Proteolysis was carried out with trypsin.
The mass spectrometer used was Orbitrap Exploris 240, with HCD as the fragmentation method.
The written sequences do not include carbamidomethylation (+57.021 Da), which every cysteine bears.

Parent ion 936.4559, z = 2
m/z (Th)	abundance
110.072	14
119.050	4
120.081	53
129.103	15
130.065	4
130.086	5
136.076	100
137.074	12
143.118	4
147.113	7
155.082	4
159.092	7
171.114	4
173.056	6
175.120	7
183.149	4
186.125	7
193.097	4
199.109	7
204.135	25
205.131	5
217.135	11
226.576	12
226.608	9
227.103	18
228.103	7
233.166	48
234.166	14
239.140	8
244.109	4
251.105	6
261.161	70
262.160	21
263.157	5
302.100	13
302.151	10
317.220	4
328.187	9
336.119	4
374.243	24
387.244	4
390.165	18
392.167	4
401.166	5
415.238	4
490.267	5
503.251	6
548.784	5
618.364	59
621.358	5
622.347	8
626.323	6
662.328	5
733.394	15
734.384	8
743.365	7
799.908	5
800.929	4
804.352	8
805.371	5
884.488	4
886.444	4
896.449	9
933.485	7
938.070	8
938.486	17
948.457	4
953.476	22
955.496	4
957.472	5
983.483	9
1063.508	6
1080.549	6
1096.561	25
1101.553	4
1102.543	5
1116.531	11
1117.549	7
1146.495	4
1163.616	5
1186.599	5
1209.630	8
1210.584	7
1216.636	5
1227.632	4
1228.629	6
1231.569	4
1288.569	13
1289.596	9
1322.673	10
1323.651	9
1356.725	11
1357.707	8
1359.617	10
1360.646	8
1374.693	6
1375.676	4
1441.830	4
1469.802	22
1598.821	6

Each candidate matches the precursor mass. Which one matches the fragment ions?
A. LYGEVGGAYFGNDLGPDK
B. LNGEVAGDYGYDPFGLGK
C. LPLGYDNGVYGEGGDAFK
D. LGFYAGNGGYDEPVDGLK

The answer is B. Match counts for b and y ions: 1 for A, 12 for B, 1 for C and 3 for D.

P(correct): 0.99
Marked peaks: 147.113 -> y1, 204.135 -> y2, 317.220 -> y3, 374.243 -> y4, 618.364 -> y6, 733.394 -> y7, 896.449 -> y8, 953.476 -> y9, 1116.531 -> y10, 1231.569 -> y11, 1288.569 -> y12, 1359.617 -> y13, 129.103 -> y1-H2O, 130.086 -> y1-NH3, 186.125 -> y2-H2O, 302.151 -> int(PFG), 336.119 -> int(GDY), 415.238 -> int(PFGL), 120.081 -> imm F, 136.076 -> imm Y